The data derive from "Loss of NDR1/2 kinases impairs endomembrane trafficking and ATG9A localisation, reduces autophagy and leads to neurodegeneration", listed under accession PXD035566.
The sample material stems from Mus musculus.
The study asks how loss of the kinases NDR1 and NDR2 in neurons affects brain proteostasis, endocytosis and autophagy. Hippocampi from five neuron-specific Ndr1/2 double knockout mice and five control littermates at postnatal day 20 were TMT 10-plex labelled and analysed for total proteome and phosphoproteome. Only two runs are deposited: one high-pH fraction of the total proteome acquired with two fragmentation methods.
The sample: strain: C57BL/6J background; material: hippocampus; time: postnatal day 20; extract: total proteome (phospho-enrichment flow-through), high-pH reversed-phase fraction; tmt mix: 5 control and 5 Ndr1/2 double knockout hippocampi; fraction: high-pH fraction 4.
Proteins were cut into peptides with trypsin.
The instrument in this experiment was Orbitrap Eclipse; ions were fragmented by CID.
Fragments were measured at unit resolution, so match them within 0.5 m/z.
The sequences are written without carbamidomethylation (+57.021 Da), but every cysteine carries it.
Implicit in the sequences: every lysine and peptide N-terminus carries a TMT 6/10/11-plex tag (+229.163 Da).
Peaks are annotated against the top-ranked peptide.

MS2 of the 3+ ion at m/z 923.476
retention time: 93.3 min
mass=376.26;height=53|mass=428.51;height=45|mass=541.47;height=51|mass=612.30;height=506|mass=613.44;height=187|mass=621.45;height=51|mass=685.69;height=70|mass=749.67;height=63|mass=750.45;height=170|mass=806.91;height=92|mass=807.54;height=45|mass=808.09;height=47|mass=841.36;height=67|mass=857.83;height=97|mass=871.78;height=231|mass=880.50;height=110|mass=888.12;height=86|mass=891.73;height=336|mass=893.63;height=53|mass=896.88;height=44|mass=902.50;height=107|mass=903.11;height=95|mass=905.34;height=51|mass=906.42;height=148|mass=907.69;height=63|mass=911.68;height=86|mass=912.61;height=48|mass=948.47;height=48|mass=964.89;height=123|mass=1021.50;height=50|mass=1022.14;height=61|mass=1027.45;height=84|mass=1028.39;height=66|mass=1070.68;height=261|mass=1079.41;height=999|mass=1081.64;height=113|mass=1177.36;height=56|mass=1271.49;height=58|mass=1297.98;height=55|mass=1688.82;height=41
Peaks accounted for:
| m/z | ion |
|---|---|
| 612.30 | y5 |
| 841.36 | y7 +ND |
| 1027.45 | y9 +GE |
| 1022.14 | y17++ |
| 428.51 | b5++ |
| 1081.64 | b7 +LI |
| 541.47 | b7++ |
| 621.45 | b8++ +C |
| 806.91 | b11++ +QEN |
| 871.78 | b12++ +E |
| 964.89 | b14++ +GE |
| 1021.50 | b15++ +N |
| 1079.41 | b16++ +D |
| 1177.36 | b18++ +PV |
| 948.47 | y16-H2O++ |
| 891.73 | y15-H2O++ or b13-NH3++ |
| 1028.39 | y9 isotope |
Ranked matches:
1. LRNIELICQENEGENDPVLQR 99%
Modified residues: only the fixed ones; Elemental formula: C113[13C]4H195N34[15N]O40S; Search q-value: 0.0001; Source protein: Microtubule-associated protein RP/EB family member 1 (Mapre1, Q61166); Organism: Mus musculus; Precursor neutral mass: 2767.406 Da